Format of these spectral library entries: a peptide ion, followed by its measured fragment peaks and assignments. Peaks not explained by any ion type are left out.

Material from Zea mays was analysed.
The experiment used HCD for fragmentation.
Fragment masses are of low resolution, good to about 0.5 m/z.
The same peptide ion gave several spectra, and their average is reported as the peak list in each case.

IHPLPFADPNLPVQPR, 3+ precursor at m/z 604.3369
> 157.15(7%) y1-H2O
> 175.15(9%) y1
> 251.20(20%) b2
> 272.17(14%) y2
> 298.76(12%) y5++
> 400.30(8%) y3
> 461.36(13%) b4
> 499.37(12%) y4
> 579.39(10%) y5-NH3
> 596.48(100%) y5
> 597.44(20%) y5 M+1
> 618.40(12%) y11-H2O++
> 692.51(9%) y6-NH3
> 705.52(8%) b6
> 709.52(12%) y6
> 710.47(7%) y6 M+1
> 776.57(7%) b7
> 823.56(11%) y7
> 824.48(6%) y7 M+1
> 891.58(20%) b8
> 892.56(8%) b8 M+1
> 920.64(18%) y8
> 921.70(6%) y8 M+1
> 1102.67(13%) b10
Estimated confidence: 0.99

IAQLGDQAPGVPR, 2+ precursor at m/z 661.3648
> 157.11(13%) a2
> 175.13(10%) y1
> 185.09(27%) b2
> 255.03(22%) y2-NH3
> 272.09(40%) y2
> 313.13(48%) b3
> 426.19(7%) b4
> 428.25(5%) y4
> 508.16(5%) y5-NH3
> 525.22(78%) y5
> 526.32(17%) y5 M+1
> 560.40(29%) y11-H2O++
> 596.30(43%) y6
> 597.29(12%) y6 M+1
> 724.40(32%) y7
> 725.43(8%) y7 M+1
> 839.42(23%) y8
> 840.42(9%) y8 M+1
> 896.40(100%) y9
> 897.40(45%) y9 M+1
> 1009.47(50%) y10
> 1010.45(30%) y10 M+1
> 1120.49(6%) y11-NH3
> 1137.55(8%) y11
> 1138.56(6%) y11 M+1
Estimated confidence: 0.99

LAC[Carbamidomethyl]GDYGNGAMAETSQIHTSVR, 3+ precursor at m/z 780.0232
> 136.02(30%) Y immonium
> 157.17(33%) a2 or y1-H2O
> 175.13(53%) y1
> 345.14(31%) b3
> 361.22(46%) y3
> 462.33(63%) y4
> 599.42(100%) y5
> 680.54(41%) y12++
> 735.44(30%) y14-H2O++
> 744.61(32%) y14++
> 774.38(41%) p-H2O+++
> 911.73(31%) y17++
> 927.58(54%) y8
> 1028.57(92%) y9
> 1029.58(30%) y9 M+1
> 1077.85(48%) y20++
> 1157.63(55%) y10
> 1228.75(66%) y11
> 1229.78(31%) y11 M+1
> 1359.70(53%) y12
> 1360.79(34%) y12 M+1
Estimated confidence: 0.99